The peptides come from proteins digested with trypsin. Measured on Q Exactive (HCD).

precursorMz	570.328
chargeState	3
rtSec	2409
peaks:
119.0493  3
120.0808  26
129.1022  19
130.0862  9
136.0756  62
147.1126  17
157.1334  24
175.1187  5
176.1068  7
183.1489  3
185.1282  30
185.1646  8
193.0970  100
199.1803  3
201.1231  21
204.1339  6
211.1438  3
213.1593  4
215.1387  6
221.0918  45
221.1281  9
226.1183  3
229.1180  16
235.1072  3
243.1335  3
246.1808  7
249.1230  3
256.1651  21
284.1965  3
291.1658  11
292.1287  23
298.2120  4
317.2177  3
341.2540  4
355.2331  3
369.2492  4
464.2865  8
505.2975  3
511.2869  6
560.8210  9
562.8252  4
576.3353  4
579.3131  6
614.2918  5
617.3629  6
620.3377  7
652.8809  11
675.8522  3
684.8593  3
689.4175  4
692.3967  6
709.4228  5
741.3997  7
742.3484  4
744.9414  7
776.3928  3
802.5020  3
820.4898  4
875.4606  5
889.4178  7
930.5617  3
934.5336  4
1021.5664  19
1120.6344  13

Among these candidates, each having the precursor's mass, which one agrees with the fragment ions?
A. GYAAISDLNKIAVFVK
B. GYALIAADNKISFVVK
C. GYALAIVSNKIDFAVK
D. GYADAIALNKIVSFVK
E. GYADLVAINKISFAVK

(C)
The number of matched b and y ions is 7 for A, 9 for B, 18 for C, 6 for D and 8 for E.

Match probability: 0.99
Fragment matches: a2 (193.0970), Imm-Y (136.0756), b2 (221.0918), internal AL (185.1282), Imm-F (120.0808), internal AL-CO (157.1334), b3 (292.1287), internal ALA (256.1651), internal ID-CO (201.1231), y1-H2O (129.1022), y9 (1021.5664), y1 (147.1126), internal ID (229.1180), y10 (1120.6344), y12^2+ (652.8809), y1-NH3 (130.0862), y10^2+ (560.8210), y4 (464.2865), internal IV-CO (185.1646), y14^2+ (744.9414), y2 (246.1808), y6 (692.3967), y9^2+ (511.2869), y5 (579.3131), y11^2+ (617.3629), y13^2+ (709.4228), internal LAI (298.2120), y8 (934.5336), internal ALAI (369.2492), y7 (820.4898), internal IV (213.1593), y3 (317.2177), internal AIV (284.1965), internal YA (235.1072)